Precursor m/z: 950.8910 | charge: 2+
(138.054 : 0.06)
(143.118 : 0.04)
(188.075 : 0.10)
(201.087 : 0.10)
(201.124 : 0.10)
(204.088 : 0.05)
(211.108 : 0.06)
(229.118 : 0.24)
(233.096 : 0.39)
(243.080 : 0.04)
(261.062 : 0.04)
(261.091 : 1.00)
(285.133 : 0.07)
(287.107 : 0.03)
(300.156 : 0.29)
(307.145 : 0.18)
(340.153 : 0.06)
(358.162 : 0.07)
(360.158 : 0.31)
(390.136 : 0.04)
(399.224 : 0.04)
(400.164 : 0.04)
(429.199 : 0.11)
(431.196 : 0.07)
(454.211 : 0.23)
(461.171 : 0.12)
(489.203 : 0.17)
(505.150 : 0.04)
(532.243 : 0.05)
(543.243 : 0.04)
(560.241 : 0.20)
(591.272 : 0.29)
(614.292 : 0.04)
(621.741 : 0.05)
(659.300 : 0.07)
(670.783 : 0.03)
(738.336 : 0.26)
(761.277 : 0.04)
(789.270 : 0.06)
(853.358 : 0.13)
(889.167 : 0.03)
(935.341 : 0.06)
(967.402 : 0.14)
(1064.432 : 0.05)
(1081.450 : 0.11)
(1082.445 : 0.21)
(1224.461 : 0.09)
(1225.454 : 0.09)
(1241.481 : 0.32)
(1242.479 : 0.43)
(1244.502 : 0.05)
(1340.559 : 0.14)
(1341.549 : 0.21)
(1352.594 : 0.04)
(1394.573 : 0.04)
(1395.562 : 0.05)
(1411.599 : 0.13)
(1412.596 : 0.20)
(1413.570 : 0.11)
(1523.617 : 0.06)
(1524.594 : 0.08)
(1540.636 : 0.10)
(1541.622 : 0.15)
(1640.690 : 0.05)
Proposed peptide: MEVEAVC(+57.02)N(+0.98)NDFHFC(+57.02)K, probability 0.75 / MEVEAVC(+57.02)NN(+0.98)DFHFC(+57.02)K, probability 0.25
The fragments leave the site open.
Identified fragments, assuming the first:
| m/z | ion |
|---|---|
| 201.087 | internal-EA |
| 201.124 | internal-EV-CO |
| 211.108 | internal-EV-H2O |
| 229.118 | internal-EV |
| 233.096 | a2 |
| 243.080 | b2-H2O |
| 261.091 | b2 |
| 285.133 | internal-FH |
| 300.156 | internal-VEA |
| 307.145 | y2 |
| 340.153 | internal-EVE-H2O |
| 358.162 | internal-EVE |
| 360.158 | b3 |
| 399.224 | internal-VEAV |
| 400.164 | internal-DFH |
| 429.199 | internal-EVEA |
| 454.211 | y3 |
| 489.203 | b4 |
| 532.243 | a5 |
| 560.241 | b5 |
| 591.272 | y4 |
| 621.741 | y9²⁺ |
| 659.300 | b6 |
| 738.336 | y5 |
| 853.358 | y6 |
| 967.402 | y7 |
| 1064.432 | y8-H2O |
| 1082.445 | y8 |
| 1224.461 | y9-H2O |
| 1225.454 | y9-NH3 |
| 1242.479 | y9 |
| 1341.549 | y10 |
| 1394.573 | y11-H2O |
| 1395.562 | y11-NH3 |
| 1412.596 | y11 |
| 1523.617 | y12-H2O |
| 1524.594 | y12-NH3 |
| 1541.622 | y12 |
| 1640.690 | y13 |

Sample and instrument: Proteins were digested with trypsin. Fragmentation: HCD.